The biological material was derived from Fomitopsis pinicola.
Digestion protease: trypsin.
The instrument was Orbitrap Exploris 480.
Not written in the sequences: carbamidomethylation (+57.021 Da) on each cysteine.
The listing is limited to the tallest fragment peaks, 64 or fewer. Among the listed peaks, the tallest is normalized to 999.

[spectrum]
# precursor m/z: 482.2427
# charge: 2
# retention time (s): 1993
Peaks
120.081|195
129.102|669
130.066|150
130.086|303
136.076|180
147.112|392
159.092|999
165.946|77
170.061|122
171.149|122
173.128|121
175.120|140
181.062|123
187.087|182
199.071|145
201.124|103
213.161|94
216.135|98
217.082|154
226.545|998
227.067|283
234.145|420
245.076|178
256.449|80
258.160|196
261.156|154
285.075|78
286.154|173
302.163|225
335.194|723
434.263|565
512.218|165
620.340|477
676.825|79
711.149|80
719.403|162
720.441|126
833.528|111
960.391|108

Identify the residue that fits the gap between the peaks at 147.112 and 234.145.
The gap is 87.033, which matches serine (S), residue mass 87.032.

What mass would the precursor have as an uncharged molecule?
Subtract 1.00728 from the m/z and multiply the result by 2: 962.471 Da.

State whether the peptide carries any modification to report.
Negative.

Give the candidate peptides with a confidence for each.
EDVWVTSK, almost certain, 99%

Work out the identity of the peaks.
129.10 (y1-18), 130.09 (y1-17), 147.11 (y1), 159.09 (immonium W), 173.13 (int(VT-28)), 201.12 (int(VT)), 216.14 (y2-18), 217.08 (a2), 227.07 (b2-18), 234.15 (y2), 245.08 (b2), 258.16 (int(VW-28)), 286.15 (int(VW)), 302.16 (y5-17^2+), 335.19 (y3), 434.26 (y4), 512.22 (b4-18), 620.34 (y5), 719.40 (y6)